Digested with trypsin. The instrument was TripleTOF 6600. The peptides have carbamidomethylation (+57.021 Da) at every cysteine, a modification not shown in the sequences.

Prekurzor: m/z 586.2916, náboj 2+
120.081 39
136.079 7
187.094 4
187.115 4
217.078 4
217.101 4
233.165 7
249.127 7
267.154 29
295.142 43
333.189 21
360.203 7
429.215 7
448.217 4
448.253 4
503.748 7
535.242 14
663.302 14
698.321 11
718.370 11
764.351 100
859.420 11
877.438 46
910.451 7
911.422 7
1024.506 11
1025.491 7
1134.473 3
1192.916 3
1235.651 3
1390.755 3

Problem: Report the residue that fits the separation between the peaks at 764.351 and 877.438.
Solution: The peaks are 113.087 apart, matching leucine or isoleucine (L/I) with residue mass 113.084.

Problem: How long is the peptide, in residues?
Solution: Residue count: 10.

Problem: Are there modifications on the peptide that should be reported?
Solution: No modification to report.

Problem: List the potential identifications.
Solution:
- FFITQSDTGR (high, 99%)

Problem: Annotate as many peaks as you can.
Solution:
333.19: y3
448.22: y4
535.24: y5
663.30: y6
764.35: y7
877.44: y8
1024.51: y9
295.14: b2
859.42: y8-18
503.75: y9-18(2+)
267.15: a2
120.08: imm(F)

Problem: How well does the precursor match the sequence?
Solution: m/z calculated: 586.2907. Resulting error: +1.5 ppm.

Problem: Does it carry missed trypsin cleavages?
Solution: No site was missed.

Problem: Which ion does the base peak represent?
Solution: The peak at m/z 764.351 is assigned to y7, which represents the last 7 residues (TQSDTGR), charge 1+.

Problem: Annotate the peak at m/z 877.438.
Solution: The annotation at m/z 877.438 is y8, which stands for the last 8 residues (ITQSDTGR), charge 1+.